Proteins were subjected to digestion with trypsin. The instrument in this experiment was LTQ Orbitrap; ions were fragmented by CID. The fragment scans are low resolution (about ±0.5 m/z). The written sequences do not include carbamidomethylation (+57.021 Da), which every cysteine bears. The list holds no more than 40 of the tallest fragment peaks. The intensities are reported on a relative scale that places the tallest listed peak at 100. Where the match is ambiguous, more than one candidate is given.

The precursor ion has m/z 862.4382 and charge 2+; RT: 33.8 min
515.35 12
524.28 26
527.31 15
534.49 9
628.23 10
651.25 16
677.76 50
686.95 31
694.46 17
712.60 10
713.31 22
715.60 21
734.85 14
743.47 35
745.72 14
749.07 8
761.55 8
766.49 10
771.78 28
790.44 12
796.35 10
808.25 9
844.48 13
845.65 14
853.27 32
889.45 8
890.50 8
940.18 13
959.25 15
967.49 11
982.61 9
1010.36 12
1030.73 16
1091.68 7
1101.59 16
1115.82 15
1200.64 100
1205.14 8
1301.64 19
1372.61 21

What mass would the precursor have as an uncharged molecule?
1722.862 Da [(m/z − 1.00728) × 2].

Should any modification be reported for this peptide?
No, none.

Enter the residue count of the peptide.
It has 16 residues.

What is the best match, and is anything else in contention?
AYPDRENIAAVTALGY
ID confidence: 99%
Other possibilities: n/a

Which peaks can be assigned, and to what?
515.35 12 unknown
524.28 26 y5
527.31 15 unknown
534.49 9 unknown
628.23 10 unknown
651.25 16 unknown
677.76 50 unknown
686.95 31 b13++
694.46 17 y7
712.60 10 unknown
713.31 22 unknown
715.60 21 unknown
734.85 14 unknown
743.47 35 b14++
745.72 14 unknown
749.07 8 unknown
761.55 8 unknown
766.49 10 unknown
771.78 28 unknown
790.44 12 unknown
796.35 10 unknown
808.25 9 unknown
844.48 13 unknown
845.65 14 unknown
853.27 32 prec-H2O++
889.45 8 unknown
890.50 8 unknown
940.18 13 unknown
959.25 15 unknown
967.49 11 unknown
982.61 9 unknown
1010.36 12 unknown
1030.73 16 unknown
1091.68 7 unknown
1101.59 16 b10
1115.82 15 unknown
1200.64 100 b11
1205.14 8 unknown
1301.64 19 b12
1372.61 21 b13

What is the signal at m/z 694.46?
The peak at m/z 694.46 belongs to y7, i.e. the last 7 residues (AVTALGY), charge 1+.

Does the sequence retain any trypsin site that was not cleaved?
1 found, after R5.